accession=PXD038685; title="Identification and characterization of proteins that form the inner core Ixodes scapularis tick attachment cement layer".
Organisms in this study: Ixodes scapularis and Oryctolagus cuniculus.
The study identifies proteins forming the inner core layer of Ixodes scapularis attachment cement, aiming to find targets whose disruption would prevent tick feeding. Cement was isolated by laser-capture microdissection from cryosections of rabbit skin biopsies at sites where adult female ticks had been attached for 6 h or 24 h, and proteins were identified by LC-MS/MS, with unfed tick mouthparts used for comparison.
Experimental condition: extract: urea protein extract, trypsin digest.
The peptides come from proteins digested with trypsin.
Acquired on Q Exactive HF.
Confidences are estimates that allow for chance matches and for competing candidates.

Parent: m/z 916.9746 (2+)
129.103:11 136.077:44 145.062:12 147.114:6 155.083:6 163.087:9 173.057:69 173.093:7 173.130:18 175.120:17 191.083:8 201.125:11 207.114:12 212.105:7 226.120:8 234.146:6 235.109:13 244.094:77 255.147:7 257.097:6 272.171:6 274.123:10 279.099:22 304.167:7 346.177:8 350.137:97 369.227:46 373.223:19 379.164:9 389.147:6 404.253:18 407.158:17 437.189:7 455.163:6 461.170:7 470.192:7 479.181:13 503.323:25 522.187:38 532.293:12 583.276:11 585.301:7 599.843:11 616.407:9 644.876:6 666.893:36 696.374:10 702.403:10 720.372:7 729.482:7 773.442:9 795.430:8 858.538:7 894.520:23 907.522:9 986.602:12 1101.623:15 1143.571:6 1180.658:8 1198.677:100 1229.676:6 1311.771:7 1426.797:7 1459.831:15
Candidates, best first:
#1 [+43.0058]-EAYDLPDGAELIVGSIK [good, 90%]
Modified residues: carbamylation on the N-terminus | Precursor mass error: +7.8 ppm | From protein: Cuticular protein, putative (IscW_ISCW003242, B7PCB5) | Location: 106-122 | Neutral mass: 1831.935 Da
Matched peaks: 147.114 y1, 404.253 y4, 503.323 y5, 616.407 y6, 858.538 y8, 986.602 y10, 1101.623 y11, 1198.677 y12, 599.843 y12^2+, 1311.771 y13, 1426.797 y14, 795.430 y15^2+, 173.057 b1, 244.094 b2, 407.158 b3, 522.187 b4, 129.103 y1-18, 1180.658 y12-18, 389.147 b3-18, 145.062 a1, 379.164 a3, 173.130 internal-SI-28, 201.125 internal-SI, 207.114 internal-AY-28, 235.109 internal-AY, 279.099 internal-YD, 350.137 internal-AYD, 470.192 internal-PDGAE, 583.276 internal-PDGAEL, 136.077 imm Y